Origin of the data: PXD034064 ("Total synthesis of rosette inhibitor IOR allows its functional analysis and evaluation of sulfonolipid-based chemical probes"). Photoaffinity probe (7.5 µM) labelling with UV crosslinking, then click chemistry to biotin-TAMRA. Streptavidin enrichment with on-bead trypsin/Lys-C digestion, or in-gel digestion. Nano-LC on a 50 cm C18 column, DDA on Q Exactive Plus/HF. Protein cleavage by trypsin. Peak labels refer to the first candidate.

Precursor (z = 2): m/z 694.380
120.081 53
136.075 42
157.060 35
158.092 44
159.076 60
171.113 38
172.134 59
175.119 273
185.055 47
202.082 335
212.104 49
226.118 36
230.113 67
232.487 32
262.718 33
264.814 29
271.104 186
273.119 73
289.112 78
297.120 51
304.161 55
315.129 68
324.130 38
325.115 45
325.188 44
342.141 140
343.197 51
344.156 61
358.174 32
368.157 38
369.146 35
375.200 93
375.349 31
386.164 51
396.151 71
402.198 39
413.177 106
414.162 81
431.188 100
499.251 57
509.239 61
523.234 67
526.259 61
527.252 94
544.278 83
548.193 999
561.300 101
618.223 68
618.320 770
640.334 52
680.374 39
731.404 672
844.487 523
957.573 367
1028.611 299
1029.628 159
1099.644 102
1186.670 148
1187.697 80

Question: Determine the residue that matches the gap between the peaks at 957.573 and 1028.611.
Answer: The residue mass of alanine (A) is 71.037, which matches the gap of 71.038.

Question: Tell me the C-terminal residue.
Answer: It is arginine (R).

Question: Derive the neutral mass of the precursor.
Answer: In daltons, 1386.745, from (m/z − 1.00728) × 2.

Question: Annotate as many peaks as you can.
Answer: y1 +R = 175.119, y2 +E = 304.161, y3 +A = 375.200, y5 +SV = 561.300, y6 +G = 618.320, y7 +L = 731.404, y8 +L = 844.487, y9 +L = 957.573, y10 +A = 1028.611, y11 +A = 1099.644, y12 +S = 1186.670, b2 +SN = 202.082, b3 +S = 289.112, b5 +AA = 431.188, b6 +L = 544.278, y1-NH3 = 158.092, y3-NH3 = 358.174, b2-NH3 = 185.055, b3-H2O = 271.104, b4-H2O = 342.141, b5-H2O = 413.177, b5-NH3 = 414.162, b6-H2O = 526.259, b7-NH3 = 640.334, internal SA = 159.076, internal LG = 171.113, internal SAA-H2O = 212.104, internal SAA = 230.113, internal NSA = 273.119, internal SAAL = 343.197, internal NSAA = 344.156

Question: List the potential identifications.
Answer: SNSAALLLGSVAER
Confidence: confident

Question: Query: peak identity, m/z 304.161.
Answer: You are looking at y2 at m/z 304.161, which corresponds to the last 2 residues (ER), charge 1+.

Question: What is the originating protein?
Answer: Universal stress protein (GCM10007049_08510, A0A918PPX2, Echinicola pacifica), residues 263 to 276.

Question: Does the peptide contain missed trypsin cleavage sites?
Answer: Zero.